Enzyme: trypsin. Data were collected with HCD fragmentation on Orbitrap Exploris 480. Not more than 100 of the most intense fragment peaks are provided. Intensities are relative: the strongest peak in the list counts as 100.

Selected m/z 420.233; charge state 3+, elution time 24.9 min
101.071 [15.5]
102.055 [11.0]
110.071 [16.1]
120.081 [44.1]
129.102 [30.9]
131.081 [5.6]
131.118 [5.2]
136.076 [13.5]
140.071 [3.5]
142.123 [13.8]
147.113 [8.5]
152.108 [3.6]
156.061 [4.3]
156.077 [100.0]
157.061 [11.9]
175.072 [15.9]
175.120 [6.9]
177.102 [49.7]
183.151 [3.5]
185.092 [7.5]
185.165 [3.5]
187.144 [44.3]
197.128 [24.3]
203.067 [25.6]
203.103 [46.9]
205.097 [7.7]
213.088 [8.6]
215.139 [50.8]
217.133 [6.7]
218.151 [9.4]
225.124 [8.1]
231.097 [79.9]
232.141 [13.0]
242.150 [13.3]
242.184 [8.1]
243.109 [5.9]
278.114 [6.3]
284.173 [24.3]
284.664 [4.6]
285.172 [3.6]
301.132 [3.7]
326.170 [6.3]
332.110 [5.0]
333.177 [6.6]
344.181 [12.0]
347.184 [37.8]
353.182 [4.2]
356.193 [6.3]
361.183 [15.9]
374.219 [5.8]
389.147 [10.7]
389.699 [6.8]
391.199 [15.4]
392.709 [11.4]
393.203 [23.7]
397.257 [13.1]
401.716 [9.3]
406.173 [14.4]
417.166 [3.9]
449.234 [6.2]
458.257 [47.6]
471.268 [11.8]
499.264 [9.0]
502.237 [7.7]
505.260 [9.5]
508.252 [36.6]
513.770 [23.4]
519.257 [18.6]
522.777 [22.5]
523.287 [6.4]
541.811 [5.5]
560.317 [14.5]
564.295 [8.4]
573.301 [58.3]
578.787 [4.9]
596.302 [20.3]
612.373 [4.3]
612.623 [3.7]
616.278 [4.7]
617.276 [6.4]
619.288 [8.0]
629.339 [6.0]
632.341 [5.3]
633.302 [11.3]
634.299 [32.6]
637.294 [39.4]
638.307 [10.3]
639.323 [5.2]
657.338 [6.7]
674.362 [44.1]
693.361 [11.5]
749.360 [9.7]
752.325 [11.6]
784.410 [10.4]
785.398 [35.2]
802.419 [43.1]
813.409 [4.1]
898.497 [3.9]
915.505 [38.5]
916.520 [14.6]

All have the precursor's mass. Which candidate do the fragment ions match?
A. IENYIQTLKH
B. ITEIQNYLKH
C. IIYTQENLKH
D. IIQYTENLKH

Chosen: B (ITEIQNYLKH). b and y ions matched in the spectrum: 4 for A, 13 for B, 4 for C and 4 for D.

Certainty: very strong
Annotation:
mz,ion
101.07,imm Q
102.06,imm E
110.07,imm H
136.08,imm Y
156.08,y1
187.14,a2
197.13,b2-H2O
203.10,internal TE-CO
213.09,internal TE-H2O
215.14,b2
231.10,internal TE
242.15,internal IQ
242.18,internal LK
243.11,internal QN
278.11,internal NY
284.17,y2
326.17,b3-H2O
344.18,b3
356.19,internal IQN
391.20,internal NYL
393.20,y6-NH3++
397.26,y3
401.72,y6++
406.17,internal QNY
458.26,y7++
513.77,y8-H2O++
519.26,internal IQNY
522.78,y8++
560.32,y4
564.30,y9-H2O++
573.30,y9++
657.34,y5-NH3
674.36,y5
785.40,y6-NH3
802.42,y6
915.51,y7